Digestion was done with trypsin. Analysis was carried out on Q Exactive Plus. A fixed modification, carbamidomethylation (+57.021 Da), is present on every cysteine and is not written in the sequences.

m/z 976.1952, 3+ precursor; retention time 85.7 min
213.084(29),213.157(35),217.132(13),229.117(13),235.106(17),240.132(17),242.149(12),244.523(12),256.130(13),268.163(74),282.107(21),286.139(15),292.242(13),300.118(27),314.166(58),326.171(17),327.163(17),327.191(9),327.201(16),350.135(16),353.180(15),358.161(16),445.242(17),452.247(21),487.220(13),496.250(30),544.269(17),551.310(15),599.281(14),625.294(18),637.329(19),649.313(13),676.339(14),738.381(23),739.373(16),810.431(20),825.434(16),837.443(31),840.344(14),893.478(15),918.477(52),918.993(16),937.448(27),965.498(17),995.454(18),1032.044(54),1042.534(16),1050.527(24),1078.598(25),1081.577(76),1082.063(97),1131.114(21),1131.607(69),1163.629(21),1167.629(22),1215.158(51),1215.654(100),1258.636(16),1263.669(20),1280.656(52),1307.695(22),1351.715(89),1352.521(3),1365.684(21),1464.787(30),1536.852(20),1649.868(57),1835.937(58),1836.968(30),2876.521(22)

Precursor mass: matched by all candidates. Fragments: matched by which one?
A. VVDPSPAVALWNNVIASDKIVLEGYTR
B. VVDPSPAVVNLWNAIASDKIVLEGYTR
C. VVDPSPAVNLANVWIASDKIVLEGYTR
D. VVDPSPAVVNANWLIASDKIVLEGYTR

B fits best. Matched b and y ions per candidate: 10 for A, 15 for B, 10 for C and 12 for D.

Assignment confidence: 0.99
Identified fragments:
- 1215.654: y22 2+ 13C
- 1351.715: y12
- 1081.577: y19 2+
- 268.163: internal PAV
- 1835.937: y16
- 314.166: b3
- 1649.868: y15
- 1032.044: y18 2+
- 918.477: y16 2+
- 1280.656: y11
- 1215.158: y22 2+
- 837.443: y7
- 1464.787: y13
- 496.250: y4
- 300.118: internal DPS
- 1078.598: y9
- 738.381: y6
- 452.247: internal PSPAV
- 282.107: internal DPS-H2O
- 1131.114: y20 2+
- 1263.669: y11-NH3
- 625.294: y5
- 825.434: y15 2+
- 327.201: internal VNL
- 350.135: internal EGY
- 353.180: internal PSPA
- 256.130: internal SPA